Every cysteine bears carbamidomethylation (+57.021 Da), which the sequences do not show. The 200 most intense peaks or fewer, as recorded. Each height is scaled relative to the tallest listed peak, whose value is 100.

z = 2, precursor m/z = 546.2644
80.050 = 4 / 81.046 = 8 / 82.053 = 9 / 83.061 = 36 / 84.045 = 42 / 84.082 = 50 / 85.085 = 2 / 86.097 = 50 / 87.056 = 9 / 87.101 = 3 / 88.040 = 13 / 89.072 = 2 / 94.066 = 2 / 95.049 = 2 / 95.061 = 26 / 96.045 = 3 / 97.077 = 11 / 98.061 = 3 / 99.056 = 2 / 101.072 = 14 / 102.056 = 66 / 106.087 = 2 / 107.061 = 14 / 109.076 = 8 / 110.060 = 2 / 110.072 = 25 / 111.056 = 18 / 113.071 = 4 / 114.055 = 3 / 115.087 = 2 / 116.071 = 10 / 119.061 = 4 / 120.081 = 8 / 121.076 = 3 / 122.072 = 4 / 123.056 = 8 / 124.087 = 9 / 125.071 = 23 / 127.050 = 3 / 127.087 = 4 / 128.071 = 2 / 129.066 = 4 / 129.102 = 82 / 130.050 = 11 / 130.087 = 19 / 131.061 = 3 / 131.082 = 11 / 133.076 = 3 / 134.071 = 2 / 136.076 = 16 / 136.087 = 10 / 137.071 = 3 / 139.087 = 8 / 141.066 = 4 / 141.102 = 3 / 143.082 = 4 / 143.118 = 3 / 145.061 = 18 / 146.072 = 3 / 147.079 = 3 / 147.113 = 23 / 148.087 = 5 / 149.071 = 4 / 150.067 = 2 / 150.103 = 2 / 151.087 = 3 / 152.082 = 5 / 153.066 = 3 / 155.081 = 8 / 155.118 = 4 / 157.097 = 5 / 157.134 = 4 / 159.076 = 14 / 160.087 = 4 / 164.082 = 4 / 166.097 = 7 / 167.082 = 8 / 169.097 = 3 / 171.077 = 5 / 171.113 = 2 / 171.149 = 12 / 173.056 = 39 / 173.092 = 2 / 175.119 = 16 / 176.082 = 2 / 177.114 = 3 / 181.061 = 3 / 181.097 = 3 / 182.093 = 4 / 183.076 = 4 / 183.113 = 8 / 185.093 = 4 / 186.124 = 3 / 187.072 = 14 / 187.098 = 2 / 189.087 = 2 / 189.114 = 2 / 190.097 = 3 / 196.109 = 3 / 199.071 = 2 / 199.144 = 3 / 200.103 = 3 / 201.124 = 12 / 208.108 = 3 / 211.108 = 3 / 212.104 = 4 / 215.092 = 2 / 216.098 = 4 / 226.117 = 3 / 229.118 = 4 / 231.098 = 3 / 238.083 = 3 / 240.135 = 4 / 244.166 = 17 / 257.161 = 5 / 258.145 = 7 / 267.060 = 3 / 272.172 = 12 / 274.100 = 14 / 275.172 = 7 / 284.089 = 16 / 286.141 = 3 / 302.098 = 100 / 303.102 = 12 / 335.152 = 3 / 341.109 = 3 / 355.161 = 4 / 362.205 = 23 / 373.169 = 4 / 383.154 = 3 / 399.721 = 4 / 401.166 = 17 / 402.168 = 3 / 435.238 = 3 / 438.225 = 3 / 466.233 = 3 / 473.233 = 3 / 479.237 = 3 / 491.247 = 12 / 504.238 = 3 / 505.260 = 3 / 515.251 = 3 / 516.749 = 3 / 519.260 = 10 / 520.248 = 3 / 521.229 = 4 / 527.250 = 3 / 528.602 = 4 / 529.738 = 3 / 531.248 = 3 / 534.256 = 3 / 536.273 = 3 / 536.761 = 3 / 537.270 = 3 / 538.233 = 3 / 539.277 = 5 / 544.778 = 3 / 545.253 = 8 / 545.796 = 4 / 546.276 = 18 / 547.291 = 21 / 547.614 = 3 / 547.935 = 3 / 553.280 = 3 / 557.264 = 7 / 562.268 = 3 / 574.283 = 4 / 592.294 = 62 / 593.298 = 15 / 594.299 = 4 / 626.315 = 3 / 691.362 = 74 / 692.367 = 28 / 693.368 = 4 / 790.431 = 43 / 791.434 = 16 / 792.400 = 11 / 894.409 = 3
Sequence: DGEVVTESQK - secure, 99%
PTMs: none
Molecular formula: C44H74N12O20
Theoretical neutral mass: 1090.5142 Da
Mass error: +0.0 ppm
Share of listed intensity explained: 50%
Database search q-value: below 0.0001
From protein: Peripherin (Prph, A0A2R8W6R6)
Position in protein: 483-492
Taxon: Mus musculus
Neutral mass: 1090.514 Da
Fragment assignments: 147.113 = y1 +K, 275.172 = y2 +Q, 362.205 = y3 +S, 491.247 = y4 +E, 592.294 = y5 +T, 691.362 = y6 +V, 790.431 = y7 +V, 173.056 = b2 +DG, 302.098 = b3 +E, 401.166 = b4 +V, 129.102 = y1-H2O, 130.087 = y1-NH3, 257.161 = y2-H2O, 258.145 = y2-NH3, 473.233 = y4-H2O, 574.283 = y5-H2O, 284.089 = b3-H2O, 383.154 = b4-H2O, 88.040 = a1, 145.061 = a2, 274.100 = a3, 373.169 = a4, 286.141 = int GEV, 84.045 = E-H2O immonium, 84.082 = K-NH3 immonium, 101.072 = Q immonium, 102.056 = E immonium, 85.085 = K-NH3 immonium iso1, 303.102 = b3 iso1, 402.168 = b4 iso1, 593.298 = y5 iso1, 594.299 = y5 iso2, 692.367 = y6 iso1, 693.368 = y6 iso2, 791.434 = y7 iso1

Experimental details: The study's record names Homo sapiens and Mus musculus. Sample details: strain: hiPSC-derived induced neurons; material: induced neurons; time: 3 weeks; extract: postsynaptic density fraction. Protein digestion was performed with trypsin. Measured on Q Exactive (HCD).